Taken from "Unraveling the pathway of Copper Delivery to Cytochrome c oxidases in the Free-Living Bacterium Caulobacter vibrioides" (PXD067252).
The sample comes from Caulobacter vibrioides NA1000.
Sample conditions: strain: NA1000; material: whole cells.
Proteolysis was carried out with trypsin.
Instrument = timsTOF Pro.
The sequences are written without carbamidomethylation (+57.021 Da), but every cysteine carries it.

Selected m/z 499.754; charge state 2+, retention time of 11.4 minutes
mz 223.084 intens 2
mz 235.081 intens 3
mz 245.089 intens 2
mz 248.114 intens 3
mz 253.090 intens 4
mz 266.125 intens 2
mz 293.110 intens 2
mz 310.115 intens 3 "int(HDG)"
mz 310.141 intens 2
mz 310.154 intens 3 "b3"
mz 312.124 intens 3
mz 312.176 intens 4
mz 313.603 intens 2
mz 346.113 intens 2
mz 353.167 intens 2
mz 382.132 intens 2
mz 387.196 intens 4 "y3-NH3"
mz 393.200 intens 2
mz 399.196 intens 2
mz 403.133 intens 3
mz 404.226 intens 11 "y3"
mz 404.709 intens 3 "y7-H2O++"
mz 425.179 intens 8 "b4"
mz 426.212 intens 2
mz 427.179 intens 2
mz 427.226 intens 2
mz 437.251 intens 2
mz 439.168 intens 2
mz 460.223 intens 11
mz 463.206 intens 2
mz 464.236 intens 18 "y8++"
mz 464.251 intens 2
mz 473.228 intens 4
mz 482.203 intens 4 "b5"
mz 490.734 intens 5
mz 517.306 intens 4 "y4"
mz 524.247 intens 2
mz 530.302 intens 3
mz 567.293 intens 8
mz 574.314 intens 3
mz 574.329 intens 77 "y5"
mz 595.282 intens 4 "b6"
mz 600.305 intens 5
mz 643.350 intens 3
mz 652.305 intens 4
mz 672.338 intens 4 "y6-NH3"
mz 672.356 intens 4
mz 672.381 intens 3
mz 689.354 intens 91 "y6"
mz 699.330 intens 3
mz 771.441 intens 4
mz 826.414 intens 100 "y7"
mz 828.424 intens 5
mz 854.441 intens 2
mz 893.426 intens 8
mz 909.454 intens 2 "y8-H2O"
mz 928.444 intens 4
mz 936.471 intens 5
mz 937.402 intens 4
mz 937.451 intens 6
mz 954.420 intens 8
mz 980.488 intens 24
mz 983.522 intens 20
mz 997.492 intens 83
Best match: ATHDGLTQR
Reliability: 99%
Mods: none
Chemical formula: C40H67N15O15
Cleavages seen: 6 of 8
From protein: Metal-dependent hydrolase (CCNA_01897, A0A0H3C7N9)
Taxon: Caulobacter vibrioides